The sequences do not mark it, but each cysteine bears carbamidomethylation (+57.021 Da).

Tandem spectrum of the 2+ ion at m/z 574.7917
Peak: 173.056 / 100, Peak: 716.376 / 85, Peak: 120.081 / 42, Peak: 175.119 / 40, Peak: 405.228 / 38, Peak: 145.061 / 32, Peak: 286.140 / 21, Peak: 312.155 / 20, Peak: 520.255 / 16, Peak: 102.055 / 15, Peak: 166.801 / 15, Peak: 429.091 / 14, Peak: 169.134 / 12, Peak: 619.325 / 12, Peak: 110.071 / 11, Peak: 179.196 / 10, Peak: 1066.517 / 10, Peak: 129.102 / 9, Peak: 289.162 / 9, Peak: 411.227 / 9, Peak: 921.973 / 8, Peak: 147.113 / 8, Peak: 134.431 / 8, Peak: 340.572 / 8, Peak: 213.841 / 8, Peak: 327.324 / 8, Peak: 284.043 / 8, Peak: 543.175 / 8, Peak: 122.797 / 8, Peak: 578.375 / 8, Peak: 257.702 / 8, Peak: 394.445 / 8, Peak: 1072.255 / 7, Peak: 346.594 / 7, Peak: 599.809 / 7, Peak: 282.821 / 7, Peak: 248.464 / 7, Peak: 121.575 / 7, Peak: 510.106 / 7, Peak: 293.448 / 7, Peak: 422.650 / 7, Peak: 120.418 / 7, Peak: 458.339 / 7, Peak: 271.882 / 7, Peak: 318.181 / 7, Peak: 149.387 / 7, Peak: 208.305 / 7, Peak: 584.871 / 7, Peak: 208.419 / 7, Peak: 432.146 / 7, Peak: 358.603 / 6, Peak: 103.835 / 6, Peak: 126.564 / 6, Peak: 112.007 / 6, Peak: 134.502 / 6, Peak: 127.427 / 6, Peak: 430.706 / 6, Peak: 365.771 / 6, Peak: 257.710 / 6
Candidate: [Carbamyl]-ELFPVDVMR (0.99)
Molecular formula: C51H81N13O15S | Theoretical neutral mass: 1147.5696 Da | Protein match: Isobutyryl-CoA dehydrogenase, mitochondrial (ACAD8, Q9UKU7) | Location: 71-79 | Taxon: Homo sapiens | Measured neutral mass: 1147.569 Da
Annotated peaks: [(102.055, "immonium E"), (120.081, "immonium F"), (145.061, "a1+"), (173.056, "b1+"), (175.119, "y1+"), (286.140, "b2+"), (312.155, "internal PVD"), (405.228, "y3+"), (411.227, "internal PVDV"), (520.255, "y4+"), (619.325, "y5+"), (716.376, "y6+")]

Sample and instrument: This one is from Homo sapiens. Enzymatic digestion was performed using trypsin. These are HCD spectra.